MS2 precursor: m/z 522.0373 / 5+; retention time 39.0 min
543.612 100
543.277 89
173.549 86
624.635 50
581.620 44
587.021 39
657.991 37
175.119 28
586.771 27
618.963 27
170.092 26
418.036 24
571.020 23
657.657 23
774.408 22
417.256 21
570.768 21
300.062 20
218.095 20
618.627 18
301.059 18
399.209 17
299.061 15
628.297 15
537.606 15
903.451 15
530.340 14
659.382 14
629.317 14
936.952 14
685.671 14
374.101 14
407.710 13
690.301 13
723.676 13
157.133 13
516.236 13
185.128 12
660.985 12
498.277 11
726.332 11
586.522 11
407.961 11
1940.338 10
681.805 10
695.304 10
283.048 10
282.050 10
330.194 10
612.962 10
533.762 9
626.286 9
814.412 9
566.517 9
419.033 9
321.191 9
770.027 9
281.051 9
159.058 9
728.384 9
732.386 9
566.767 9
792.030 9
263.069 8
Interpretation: NMQDM[+15.9949]VEDYRNKYEDEINKR
Estimated probability: 0.65
Close rivals: NM[+15.9949]QDMVEDYRNKYEDEINKR [0.35]
Same sequence; the site is what is uncertain.
Protein: Keratin, type II cytoskeletal 1 (KRT1, P04264)
Location: 258-277
Organism: Homo sapiens
Assigned peaks for the leading candidate:
175.119  y(1)+
218.095  a(2)+
321.191  y(5)-H2O++
330.194  y(5)++
417.256  y(3)+
530.340  y(4)+
533.762  y(8)++
543.277  y(12)+++
543.612  y(12)+++ isotope
581.620  y(13)+++
624.635  y(14)+++
657.657  y(15)+++
657.991  y(15)+++ isotope
659.382  y(5)+
774.408  y(6)+
814.412  y(12)++
903.451  y(7)+

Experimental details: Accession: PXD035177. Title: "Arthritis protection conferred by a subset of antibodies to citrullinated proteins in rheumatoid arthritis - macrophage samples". Sample origin: Mus musculus. Conditions of this sample: material: macrophage protein extract; treatment: LPS stimulation overnight; dose: 500 ng/ml LPS; extract: immunoprecipitation with biotinylated monoclonal antibody. Cleaved with trypsin. The mass spectrometer used was Orbitrap Fusion Lumos, with HCD as the fragmentation method.